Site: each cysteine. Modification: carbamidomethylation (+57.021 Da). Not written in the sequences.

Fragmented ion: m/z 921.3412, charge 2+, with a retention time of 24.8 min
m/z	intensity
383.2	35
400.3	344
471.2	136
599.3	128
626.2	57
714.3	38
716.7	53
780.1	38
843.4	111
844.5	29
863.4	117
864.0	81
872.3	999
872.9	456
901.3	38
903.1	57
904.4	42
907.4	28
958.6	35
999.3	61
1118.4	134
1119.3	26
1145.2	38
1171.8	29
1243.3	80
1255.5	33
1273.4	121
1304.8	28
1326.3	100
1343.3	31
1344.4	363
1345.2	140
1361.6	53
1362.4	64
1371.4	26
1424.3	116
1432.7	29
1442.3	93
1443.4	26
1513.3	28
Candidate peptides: {"GGAGS[Phospho]AGGECDEDGAAPAGR": 0.99}
Modified residues: phosphorylation on S5 | Calculated mass: 1840.6683 Da | Precursor error: -0.3 ppm | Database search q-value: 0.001 | Neutral mass: 1840.668 Da
Peak identities:
400.3 → y4
471.2 → y5
599.3 → y7
714.3 → y8
843.4 → y9
1118.4 → y11
1361.6 → y14
1432.7 → y15
716.7 → y15++
999.3 → b11
1243.3 → b13
1371.4 → b15
1442.3 → b16
626.2 → b9-H3PO4
901.3 → b11-H3PO4
1273.4 → b15-H3PO4
1344.4 → b16-H3PO4
1424.3 → b16-H2O
872.3 → p-H3PO4++
844.5 → y9 13C
1119.3 → y11 13C
1345.2 → b16-H3PO4 13C
1443.4 → b16 13C

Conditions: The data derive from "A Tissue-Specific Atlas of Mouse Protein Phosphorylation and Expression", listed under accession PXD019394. The sample was sourced from Mus musculus. Sample details: run type: fraction series; material: testis; extract: phosphopeptides, SCX-IMAC enrichment; fraction: 4. Cleavage enzyme: trypsin. Fragmentation: CID; instrument: LTQ Orbitrap. Fragment m/z values are accurate only to about 0.5.